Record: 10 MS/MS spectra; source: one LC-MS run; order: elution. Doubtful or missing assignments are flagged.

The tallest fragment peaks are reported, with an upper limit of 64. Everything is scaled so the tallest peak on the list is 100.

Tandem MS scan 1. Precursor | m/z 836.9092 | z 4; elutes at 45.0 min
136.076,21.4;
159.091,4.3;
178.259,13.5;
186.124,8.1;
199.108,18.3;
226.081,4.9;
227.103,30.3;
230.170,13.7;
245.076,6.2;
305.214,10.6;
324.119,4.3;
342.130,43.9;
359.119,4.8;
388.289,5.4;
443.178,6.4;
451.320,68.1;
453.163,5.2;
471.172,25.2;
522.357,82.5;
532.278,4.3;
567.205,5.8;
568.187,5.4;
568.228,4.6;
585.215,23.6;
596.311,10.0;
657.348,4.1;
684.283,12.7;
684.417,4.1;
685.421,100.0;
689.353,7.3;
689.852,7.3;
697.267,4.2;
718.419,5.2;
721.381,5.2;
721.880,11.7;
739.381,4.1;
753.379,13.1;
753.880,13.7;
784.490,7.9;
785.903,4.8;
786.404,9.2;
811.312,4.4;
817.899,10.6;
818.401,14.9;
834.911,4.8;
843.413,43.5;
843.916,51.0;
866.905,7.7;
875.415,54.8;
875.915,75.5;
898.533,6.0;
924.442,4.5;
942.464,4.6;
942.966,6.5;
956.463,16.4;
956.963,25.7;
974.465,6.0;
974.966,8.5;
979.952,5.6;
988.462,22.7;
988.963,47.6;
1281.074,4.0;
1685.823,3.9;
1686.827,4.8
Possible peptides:
#1 (+304.21)-QREPTM(+15.99)QWQEDPEPEDENVYAK(+304.21) via the M+1 peak, probability 90%
Modified residues: a TMTpro tag on the N-terminus, oxidation on M6 and a TMTpro tag on K22 | Calculated monoisotopic mass: 3342.5960 Da | Share of listed intensity explained: 74% | Cleavages seen: 13 of 21 | Source protein: NADH dehydrogenase [ubiquinone] 1 beta subcomplex subunit 11, mitochondrial (Ndufb11, O09111) | Precursor neutral mass: 3343.608 Da (M+1 peak)
Identified fragments:
136.08 → immonium Y
159.09 → immonium W
199.11 → internal-PT
227.10 → internal-EP
245.08 → internal-ED
305.21 → cleaved tag
324.12 → internal-EDP-H2O
342.13 → internal-EDP
359.12 → internal-DEN
451.32 → y1
471.17 → internal-EDPE
522.36 → y2
532.28 → b6^2+
568.23 → internal-PEPED
585.22 → internal-PEDEN
596.31 → b7^2+
684.28 → internal-PEDENV
685.42 → y3
689.35 → b8^2+
689.85 → b8^2+ isotope
697.27 → internal-PEPEDE
718.42 → b3
753.38 → b9^2+
753.88 → b9^2+ isotope
784.49 → y4
817.90 → b10^2+
818.40 → b10^2+ isotope
866.91 → b11-NH3^2+
875.42 → b11^2+
875.92 → b11^2+ isotope
898.53 → y5
974.97 → y14-H2O^2+
979.95 → b13-NH3^2+
988.46 → b13^2+
988.96 → b13^2+ isotope
1685.82 → b11-CH4SO
1686.83 → b11-CH4SO isotope

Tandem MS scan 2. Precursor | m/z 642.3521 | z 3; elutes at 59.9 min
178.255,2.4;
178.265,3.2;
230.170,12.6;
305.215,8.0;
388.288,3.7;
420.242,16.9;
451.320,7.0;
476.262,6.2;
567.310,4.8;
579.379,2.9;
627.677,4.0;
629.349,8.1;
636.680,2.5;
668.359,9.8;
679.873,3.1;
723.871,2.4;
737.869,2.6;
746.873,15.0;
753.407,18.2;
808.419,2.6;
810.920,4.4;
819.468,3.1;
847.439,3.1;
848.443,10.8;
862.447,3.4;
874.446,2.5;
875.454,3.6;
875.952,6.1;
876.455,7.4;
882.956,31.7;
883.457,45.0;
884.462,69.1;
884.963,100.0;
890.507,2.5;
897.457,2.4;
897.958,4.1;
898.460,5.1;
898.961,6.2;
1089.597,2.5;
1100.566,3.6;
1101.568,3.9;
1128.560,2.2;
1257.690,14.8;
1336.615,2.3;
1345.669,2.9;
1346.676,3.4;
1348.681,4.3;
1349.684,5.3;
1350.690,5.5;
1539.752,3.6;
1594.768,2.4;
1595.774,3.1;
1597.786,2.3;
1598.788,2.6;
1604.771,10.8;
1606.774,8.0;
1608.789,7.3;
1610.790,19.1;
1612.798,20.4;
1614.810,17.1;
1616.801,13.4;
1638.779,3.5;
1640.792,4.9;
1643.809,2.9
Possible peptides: unidentified
Precursor neutral mass: 1924.034 Da

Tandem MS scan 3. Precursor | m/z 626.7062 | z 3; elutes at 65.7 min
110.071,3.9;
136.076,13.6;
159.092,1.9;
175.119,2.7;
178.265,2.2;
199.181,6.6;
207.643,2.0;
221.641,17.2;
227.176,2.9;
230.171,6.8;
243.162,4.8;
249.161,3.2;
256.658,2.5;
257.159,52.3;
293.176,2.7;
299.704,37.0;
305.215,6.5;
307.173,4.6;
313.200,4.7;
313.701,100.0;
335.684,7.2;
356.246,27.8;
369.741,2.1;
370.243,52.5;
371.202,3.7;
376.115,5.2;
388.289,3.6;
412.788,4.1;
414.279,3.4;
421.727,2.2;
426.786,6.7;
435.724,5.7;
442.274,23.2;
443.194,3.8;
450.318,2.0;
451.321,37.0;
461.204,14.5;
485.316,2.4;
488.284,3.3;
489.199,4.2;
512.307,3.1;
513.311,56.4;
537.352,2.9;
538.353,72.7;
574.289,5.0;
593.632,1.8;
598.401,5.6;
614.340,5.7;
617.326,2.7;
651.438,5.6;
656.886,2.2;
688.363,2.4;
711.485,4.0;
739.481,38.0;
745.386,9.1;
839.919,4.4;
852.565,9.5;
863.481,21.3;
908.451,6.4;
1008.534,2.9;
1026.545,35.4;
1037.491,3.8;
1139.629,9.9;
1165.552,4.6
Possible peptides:
#1 (+304.21)-HALIIYD(-18.01)DLSK(+304.21), probability 45%
#2 (+304.21)-HALIIYDD(-18.01)LSK(+304.21), probability 45%
Same sequence; the site is what is uncertain.
Precursor neutral mass: 1877.097 Da
Identified fragments under the best match:
110.07 → immonium H
136.08 → immonium Y
199.18 → internal-LI-CO
221.64 → b1^2+
227.18 → internal-LI
257.16 → b2^2+
305.22 → cleaved tag
313.70 → b3^2+
370.24 → b4^2+
376.12 → internal-YD(-18.01)D
414.28 → a1
426.79 → b5^2+
442.27 → b1
451.32 → y1
485.32 → a2
489.20 → internal-IYD(-18.01)D
513.31 → b2
538.35 → y2
598.40 → a3
614.34 → b8^2+
651.44 → y3
711.49 → a4
739.48 → b4
852.57 → b5
863.48 → y5
1008.53 → y6-H2O
1026.55 → y6
1139.63 → y7

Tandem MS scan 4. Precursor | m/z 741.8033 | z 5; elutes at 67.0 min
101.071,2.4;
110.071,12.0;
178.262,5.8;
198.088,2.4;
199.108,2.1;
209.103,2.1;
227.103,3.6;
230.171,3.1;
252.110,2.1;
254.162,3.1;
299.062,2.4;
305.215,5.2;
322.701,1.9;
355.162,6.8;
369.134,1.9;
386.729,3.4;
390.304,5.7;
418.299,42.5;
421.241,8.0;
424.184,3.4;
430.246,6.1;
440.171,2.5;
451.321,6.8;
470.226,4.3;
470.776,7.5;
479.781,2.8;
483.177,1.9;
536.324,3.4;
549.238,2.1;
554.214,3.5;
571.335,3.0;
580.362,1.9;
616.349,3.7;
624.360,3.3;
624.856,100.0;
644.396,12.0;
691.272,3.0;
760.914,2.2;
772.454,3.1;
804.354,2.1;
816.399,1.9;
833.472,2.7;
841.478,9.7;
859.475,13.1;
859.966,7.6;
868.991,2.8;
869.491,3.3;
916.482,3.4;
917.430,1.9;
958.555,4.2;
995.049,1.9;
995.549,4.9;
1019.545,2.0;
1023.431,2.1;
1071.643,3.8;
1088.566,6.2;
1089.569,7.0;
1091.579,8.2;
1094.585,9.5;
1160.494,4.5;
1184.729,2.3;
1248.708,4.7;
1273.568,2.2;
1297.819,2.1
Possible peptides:
#1 (+304.21)-IPEQSVLLLHAC(+57.02)AHNPTGVDPRPEQW(+3.99)K(+304.21), probability 85%
Modified residues: a TMTpro tag on the N-terminus, carbamidomethylation on C12, oxidation to kynurenine on W26 and a TMTpro tag on K27 | Calculated monoisotopic mass: 3703.9754 Da | Share of listed intensity explained: 66% | Cleavages seen: 13 of 26 | Source protein: Aspartate aminotransferase, mitochondrial (Got2, P05202) | Precursor neutral mass: 3703.980 Da
Identified fragments:
101.07 → immonium Q
110.07 → immonium H
199.11 → internal-PT
209.10 → internal-HA
227.10 → internal-PE
252.11 → internal-HN
254.16 → internal-PR
305.22 → cleaved tag
355.16 → internal-PEQ
369.13 → internal-HAC(+57.02)
390.30 → a1
418.30 → b1
440.17 → internal-HAC(+57.02)A
451.32 → y1
470.23 → internal-PTGVD
483.18 → internal-C(+57.02)AHN
616.35 → y7-NH3^2+
624.86 → y7^2+
644.40 → b3
772.45 → b4
833.47 → b12^2+
841.48 → b5-H2O
868.99 → b13^2+
869.49 → b13^2+ isotope
916.48 → y13^2+
958.56 → b6
995.55 → y5
1071.64 → b7
1184.73 → b8
1248.71 → y7
1297.82 → b9

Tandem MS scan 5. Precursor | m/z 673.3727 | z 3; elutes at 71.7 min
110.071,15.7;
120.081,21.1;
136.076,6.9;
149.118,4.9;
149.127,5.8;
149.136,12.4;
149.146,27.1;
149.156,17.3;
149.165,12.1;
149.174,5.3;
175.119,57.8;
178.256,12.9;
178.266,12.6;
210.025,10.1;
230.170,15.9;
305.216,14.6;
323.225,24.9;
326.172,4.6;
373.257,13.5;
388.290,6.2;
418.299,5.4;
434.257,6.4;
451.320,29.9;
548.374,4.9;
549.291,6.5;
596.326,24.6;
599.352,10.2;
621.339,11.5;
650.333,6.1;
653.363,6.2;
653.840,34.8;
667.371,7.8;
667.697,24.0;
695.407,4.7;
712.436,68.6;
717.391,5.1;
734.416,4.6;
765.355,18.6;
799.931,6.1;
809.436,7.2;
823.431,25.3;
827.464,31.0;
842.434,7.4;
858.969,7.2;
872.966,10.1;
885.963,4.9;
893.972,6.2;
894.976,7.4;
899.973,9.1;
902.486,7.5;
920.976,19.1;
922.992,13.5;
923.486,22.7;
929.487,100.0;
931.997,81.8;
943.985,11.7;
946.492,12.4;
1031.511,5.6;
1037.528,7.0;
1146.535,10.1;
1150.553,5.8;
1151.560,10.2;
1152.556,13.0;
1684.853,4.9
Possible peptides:
#1 (+304.21)-K(+304.21)MWDDLPEVVR and a sodium ion in place of a proton (+21.982 Da), position not fixed by the fragments, probability 90%
Source protein: D-beta-hydroxybutyrate dehydrogenase, mitochondrial (Bdh1, Q80XN0) | Precursor neutral mass: 2017.096 Da
Identified fragments:
175.12 → y1
305.22 → cleaved tag
326.17 → internal-DLP
373.26 → y3
596.33 → b4^2+
599.35 → y5
653.84 → b5^2+
667.37 → parent-H2O^3+
667.70 → parent-NH3^3+
695.41 → y6-NH3
712.44 → y6
823.43 → b8^2+
827.46 → y7
872.97 → b9^2+
1150.55 → y9

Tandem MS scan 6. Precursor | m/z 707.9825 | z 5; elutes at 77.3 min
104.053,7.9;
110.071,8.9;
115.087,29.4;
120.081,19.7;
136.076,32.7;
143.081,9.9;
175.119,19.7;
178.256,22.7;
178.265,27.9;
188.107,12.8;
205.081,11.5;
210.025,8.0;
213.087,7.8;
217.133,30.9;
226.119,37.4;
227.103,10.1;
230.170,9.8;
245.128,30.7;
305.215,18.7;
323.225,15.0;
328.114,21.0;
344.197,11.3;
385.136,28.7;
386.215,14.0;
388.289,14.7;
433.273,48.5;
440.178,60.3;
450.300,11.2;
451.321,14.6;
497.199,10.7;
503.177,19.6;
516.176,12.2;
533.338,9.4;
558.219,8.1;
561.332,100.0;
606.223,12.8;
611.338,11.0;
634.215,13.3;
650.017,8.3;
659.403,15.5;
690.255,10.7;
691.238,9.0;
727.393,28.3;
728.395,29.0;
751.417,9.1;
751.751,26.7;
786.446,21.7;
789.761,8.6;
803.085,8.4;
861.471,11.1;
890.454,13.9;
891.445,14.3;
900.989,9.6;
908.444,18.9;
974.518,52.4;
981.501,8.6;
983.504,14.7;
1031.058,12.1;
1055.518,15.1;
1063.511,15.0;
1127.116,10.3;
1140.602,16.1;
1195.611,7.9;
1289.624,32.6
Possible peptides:
#1 (+304.21)-QQPQPFVQSMLPQ(+0.98)K(+304.21)PHFGAVEETFR, probability 75%
#2 (+304.21)-QQPQPFVQSMLPQK(+304.21)PHFGAVEETFR via the M+1 peak, probability 10%
A deamidated peptide is hard to tell from a heavier isotope of the unmodified one.
Source protein: Hydroxysteroid dehydrogenase-like protein 2 (Hsdl2, Q2TPA8) | Precursor neutral mass: 3534.876 Da
Identified fragments under the best match:
104.05 → immonium M
110.07 → immonium H
120.08 → immonium F
175.12 → y1
305.22 → cleaved tag
344.20 → internal-PFV
433.27 → b1
533.34 → a2
561.33 → b2
650.02 → y14^3+
659.40 → internal-PQ(+0.98)K(+304.21)
786.45 → b4
803.09 → y18^3+
861.47 → y12^2+
908.44 → y8
974.52 → y14^2+
1031.06 → y15^2+
1055.52 → y9
1195.61 → y18-NH3^2+
1289.62 → y11

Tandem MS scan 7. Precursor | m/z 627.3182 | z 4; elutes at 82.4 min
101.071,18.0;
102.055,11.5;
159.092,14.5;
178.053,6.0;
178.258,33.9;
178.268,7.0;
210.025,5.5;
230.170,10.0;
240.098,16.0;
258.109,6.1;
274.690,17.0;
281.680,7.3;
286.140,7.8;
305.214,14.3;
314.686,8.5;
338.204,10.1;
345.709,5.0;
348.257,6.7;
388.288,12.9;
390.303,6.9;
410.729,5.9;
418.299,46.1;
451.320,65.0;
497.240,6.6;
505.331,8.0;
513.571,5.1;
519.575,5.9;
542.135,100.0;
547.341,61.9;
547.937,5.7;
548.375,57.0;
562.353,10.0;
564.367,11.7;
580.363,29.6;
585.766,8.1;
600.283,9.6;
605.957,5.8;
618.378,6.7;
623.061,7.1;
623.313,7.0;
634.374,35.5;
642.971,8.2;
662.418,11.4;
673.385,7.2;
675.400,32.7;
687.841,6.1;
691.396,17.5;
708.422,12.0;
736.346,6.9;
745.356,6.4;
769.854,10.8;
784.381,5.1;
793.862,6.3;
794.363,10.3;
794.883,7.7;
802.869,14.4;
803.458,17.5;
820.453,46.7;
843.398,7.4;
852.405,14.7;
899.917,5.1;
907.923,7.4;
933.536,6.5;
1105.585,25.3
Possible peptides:
#1 (+304.21)-LEQQVDDLEGSLEQEK(+304.21) plus a calcium ion in place of two protons (+37.947 Da), site not determined, probability 90%
Precursor neutral mass: 2505.244 Da
Identified fragments:
101.07 → immonium Q
102.06 → immonium E
240.10 → internal-EQ-H2O
258.11 → internal-EQ
281.68 → y2-H2O^2+
305.21 → cleaved tag
345.71 → y3-H2O^2+
390.30 → a1
418.30 → b1
451.32 → y1
547.34 → b2
562.35 → y2-H2O
580.36 → y2
623.06 → parent-NH3^4+
623.31 → parent-NH3^4+ isotope
675.40 → b3
687.84 → y9^2+
691.40 → y3-NH3
708.42 → y3
736.35 → y10-H2O^2+
745.36 → y10^2+
793.86 → y11-H2O^2+
794.36 → y11-NH3^2+
802.87 → y11^2+
803.46 → b4
843.40 → y12-H2O^2+
852.41 → y12^2+
907.92 → y13-NH3^2+

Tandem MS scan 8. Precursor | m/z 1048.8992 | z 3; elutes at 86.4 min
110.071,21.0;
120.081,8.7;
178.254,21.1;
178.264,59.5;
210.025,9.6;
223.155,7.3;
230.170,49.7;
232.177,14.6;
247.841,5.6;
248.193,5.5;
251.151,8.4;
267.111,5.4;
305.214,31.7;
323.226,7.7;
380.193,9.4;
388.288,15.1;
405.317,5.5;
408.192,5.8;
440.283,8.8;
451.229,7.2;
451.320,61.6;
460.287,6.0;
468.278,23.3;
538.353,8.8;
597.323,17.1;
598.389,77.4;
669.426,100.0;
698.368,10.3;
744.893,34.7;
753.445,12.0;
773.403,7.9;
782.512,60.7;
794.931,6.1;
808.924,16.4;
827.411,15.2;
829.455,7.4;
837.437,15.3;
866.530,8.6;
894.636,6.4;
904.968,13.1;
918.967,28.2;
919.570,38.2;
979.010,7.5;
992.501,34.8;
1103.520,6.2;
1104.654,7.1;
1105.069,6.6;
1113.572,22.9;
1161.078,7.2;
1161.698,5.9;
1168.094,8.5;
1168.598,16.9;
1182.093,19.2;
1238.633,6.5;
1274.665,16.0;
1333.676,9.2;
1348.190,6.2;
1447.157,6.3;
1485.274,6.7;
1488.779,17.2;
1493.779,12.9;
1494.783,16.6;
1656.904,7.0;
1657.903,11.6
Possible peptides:
#1 (+304.21)-YETEK(+304.21)NN(+0.98)GAGYFLEHLAFK(+304.21), probability 98%
Modified residues: a TMTpro tag on the N-terminus, a TMTpro tag on K5, deamidation on N7 and a TMTpro tag on K19 | Calculated monoisotopic mass: 3143.6749 Da | Share of listed intensity explained: 65% | Cleavages seen: 15 of 18 | Source protein: Cytochrome b-c1 complex subunit 1, mitochondrial (Uqcrc1, Q9CZ13) | Precursor neutral mass: 3143.676 Da
Identified fragments:
110.07 → immonium H
120.08 → immonium F
223.16 → internal-HL-CO
251.15 → internal-HL
267.11 → internal-EH
305.21 → cleaved tag
380.19 → internal-LEH
440.28 → a1
451.23 → internal-EHLA
451.32 → y1
460.29 → y5^2+
468.28 → b1
597.32 → b2
598.39 → y2
669.43 → y3
698.37 → b3
744.89 → b7^2+
773.40 → b8^2+
782.51 → y4
808.92 → b9^2+
827.41 → b4
837.44 → b10^2+
918.97 → b11^2+
919.57 → y5
992.50 → b12^2+
1113.57 → b14^2+
1161.70 → y7
1182.09 → b15^2+
1238.63 → b16^2+
1488.78 → b7
1656.90 → y12
1657.90 → y12 isotope

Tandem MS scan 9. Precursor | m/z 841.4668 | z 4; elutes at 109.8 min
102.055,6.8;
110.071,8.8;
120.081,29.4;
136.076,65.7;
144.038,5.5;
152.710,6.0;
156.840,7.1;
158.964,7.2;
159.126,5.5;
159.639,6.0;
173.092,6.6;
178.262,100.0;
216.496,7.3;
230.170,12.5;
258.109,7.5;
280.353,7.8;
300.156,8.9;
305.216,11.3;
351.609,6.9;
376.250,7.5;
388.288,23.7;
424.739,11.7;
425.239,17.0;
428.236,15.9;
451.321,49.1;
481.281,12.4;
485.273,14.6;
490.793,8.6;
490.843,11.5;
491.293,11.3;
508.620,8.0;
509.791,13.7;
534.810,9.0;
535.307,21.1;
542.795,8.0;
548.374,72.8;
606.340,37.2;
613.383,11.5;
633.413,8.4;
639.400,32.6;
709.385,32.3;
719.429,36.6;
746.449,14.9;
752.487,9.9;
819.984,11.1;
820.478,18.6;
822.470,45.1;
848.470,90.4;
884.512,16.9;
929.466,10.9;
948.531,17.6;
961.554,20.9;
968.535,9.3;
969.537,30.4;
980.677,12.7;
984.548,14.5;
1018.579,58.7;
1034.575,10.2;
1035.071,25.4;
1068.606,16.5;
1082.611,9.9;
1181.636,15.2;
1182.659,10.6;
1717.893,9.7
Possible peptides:
#1 (+304.21)-ETAIELGYLTAEQ(-17.03)FDEWVK(+304.21)PK(+304.21), probability 45%
Precursor neutral mass: 3361.838 Da
Identified fragments:
102.06 → immonium E
120.08 → immonium F
136.08 → immonium Y
173.09 → internal-TA
300.16 → internal-ELG
305.22 → cleaved tag
451.32 → y1
490.84 → y3^2+
535.31 → b2
548.37 → y2
606.34 → b3
633.41 → y5^2+
719.43 → b4
746.45 → y7-H2O^2+
819.98 → y8-H2O^2+
820.48 → y8-NH3^2+
848.47 → b5
884.51 → y9^2+
961.55 → b6
980.68 → y3
984.55 → y11^2+
1018.58 → b7
1035.07 → y12^2+
1082.61 → y13-H2O^2+
1181.64 → b8

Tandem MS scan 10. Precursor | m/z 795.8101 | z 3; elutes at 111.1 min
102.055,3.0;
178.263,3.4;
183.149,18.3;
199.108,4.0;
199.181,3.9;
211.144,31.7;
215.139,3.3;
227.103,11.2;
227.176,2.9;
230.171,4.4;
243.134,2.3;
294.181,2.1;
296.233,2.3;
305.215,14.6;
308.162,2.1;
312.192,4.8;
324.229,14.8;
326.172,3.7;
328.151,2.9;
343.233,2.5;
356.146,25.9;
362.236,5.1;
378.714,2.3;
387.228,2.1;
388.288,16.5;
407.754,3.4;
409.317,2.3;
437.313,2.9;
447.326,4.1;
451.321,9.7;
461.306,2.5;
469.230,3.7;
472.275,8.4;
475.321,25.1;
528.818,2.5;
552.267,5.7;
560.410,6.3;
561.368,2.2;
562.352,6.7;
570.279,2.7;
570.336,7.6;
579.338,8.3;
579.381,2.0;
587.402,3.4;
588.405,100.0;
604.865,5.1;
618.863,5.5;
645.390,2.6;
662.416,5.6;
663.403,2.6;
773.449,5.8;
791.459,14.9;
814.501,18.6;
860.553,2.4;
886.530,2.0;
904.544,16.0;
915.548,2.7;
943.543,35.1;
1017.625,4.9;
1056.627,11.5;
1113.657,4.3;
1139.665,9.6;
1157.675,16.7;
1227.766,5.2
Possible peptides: none found
Precursor neutral mass: 2384.408 Da

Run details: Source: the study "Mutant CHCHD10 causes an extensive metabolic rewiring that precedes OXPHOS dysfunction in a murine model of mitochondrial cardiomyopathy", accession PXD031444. The sample analysed here came from Mus musculus. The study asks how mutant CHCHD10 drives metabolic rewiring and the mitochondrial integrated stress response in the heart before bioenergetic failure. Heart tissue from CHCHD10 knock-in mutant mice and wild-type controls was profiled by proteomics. Experimental condition: material: heart. The protein sample was treated with trypsin for digestion. Acquisition details: instrument Orbitrap Fusion Lumos, fragmentation HCD.